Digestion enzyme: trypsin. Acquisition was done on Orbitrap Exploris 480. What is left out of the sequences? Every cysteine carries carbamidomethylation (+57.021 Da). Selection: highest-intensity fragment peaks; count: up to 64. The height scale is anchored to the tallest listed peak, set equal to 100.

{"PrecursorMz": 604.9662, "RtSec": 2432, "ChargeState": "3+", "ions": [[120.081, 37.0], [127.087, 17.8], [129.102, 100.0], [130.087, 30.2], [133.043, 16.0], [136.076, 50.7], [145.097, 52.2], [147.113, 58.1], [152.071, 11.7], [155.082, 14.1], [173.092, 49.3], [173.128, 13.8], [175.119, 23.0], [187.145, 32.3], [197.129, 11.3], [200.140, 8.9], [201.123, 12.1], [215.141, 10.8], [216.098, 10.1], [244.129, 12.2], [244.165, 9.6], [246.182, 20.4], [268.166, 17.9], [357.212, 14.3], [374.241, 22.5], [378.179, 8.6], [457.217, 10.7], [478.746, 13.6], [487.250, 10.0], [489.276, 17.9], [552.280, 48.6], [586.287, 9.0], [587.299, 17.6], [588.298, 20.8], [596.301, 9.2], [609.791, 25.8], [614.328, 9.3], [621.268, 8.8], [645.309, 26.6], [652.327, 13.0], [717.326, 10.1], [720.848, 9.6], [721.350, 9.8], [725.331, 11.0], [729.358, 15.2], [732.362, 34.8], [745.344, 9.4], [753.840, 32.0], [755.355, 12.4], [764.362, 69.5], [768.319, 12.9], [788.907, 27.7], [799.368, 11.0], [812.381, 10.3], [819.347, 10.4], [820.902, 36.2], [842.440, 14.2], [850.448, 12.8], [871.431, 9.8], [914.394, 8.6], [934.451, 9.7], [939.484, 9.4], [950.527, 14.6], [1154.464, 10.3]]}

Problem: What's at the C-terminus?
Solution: Lysine, written K.

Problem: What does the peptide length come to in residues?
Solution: It has 15 residues.

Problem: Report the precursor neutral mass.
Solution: The value is 1811.877 Da, the product of (m/z − 1.00728) and 3.

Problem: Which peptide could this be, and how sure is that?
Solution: ATLSQRLEDM[+15.9949]YN[+0.9840]QVK [0.95]

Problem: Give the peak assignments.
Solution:
ion	m/z
y1	147.113
y2	246.182
y3	374.241
y5	652.327
y6	799.368
y7	914.394
y11 2+	720.848
y12 2+	764.362
y13 2+	820.902
y14 2+	871.431
b2	173.092
y1-H2O	129.102
y1-NH3	130.087
y3-NH3	357.212
y12-CH4SO 2+	732.362
y12-H2O 2+	755.355
y13-CH4SO 2+	788.907
b2-H2O	155.082
b3-H2O	268.166
a2	145.097
internal LS-CO	173.128
internal TL-CO	187.145
internal TL-H2O	197.129
internal LS	201.123
internal TL	215.141
internal SQ	216.098
imm(Y)	136.076
y11 2+ M+1	721.350

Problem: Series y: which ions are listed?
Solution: y1, y2, y3, y5, y6, y7, y11, y12, y13 and y14.

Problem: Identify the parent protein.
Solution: Apolipoprotein A-I (LOC127362115, A0A8P4GDQ8), residues 64 to 78.

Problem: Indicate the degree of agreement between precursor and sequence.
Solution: The error is +2.4 ppm, given a calculated m/z of 604.9647.

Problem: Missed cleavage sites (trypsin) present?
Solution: The number of missed sites is 1: after R6.